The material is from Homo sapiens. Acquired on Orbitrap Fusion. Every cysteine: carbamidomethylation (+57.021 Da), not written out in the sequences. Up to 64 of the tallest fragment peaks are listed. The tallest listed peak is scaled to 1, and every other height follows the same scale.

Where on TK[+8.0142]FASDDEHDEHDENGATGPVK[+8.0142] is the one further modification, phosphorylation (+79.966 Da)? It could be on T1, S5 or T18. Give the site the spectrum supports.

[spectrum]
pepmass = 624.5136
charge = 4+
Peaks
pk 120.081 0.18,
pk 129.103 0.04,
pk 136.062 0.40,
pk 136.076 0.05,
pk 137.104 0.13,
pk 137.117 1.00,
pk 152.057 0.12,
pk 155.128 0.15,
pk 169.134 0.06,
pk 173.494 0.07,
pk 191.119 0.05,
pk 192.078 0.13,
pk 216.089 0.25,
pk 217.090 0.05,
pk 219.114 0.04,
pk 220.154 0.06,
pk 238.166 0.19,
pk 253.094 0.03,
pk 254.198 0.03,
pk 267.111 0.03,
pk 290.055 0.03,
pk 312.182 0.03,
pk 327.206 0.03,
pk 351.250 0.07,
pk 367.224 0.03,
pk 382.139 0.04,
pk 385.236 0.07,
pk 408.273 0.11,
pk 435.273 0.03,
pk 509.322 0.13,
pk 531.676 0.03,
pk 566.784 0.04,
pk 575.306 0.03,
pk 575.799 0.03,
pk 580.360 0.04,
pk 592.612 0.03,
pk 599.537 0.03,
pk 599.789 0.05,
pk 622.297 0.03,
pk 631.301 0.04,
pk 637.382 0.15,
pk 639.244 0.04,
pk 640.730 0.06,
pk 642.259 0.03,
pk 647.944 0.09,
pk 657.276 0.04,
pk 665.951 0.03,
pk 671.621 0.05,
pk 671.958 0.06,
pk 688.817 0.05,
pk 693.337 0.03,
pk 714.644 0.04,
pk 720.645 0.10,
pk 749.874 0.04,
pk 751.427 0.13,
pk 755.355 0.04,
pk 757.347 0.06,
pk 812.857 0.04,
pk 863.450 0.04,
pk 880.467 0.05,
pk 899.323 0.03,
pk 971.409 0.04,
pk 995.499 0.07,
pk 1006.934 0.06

Putting the modification on S5 matches b2 at 238.166 and b3 at 385.236; putting it on T1 does not. Judged by y5 at 509.322, y7 at 637.382 and y8 at 751.427, the fit is to S5 and not to T18. The location is S5: TK[+8.0142]FAS[+79.9663]DDEHDEHDENGATGPVK[+8.0142].

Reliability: 99%
Assignments:
ion	m/z
y1-H2O	137.12
b2	238.17
Imm-F	120.08
y1	155.13
y7	637.38
y5	509.32
y8	751.43
y4	408.27
y10	995.50
b3	385.24
y3	351.25
y19-H3PO4 2+	1006.93
y14 2+	757.35
b2-H2O	220.15
y9	880.47
y13 2+	688.82
y18-H3PO4 2+	971.41
b7-H3PO4	755.36
b16 3+	639.24
y11 2+	566.78
int DEH	382.14
y15-H2O 2+	812.86
y9-NH3	863.45
y12 2+	631.30
y6	580.36
y12-H2O 2+	622.30
y2	254.20
b3-H2O	367.22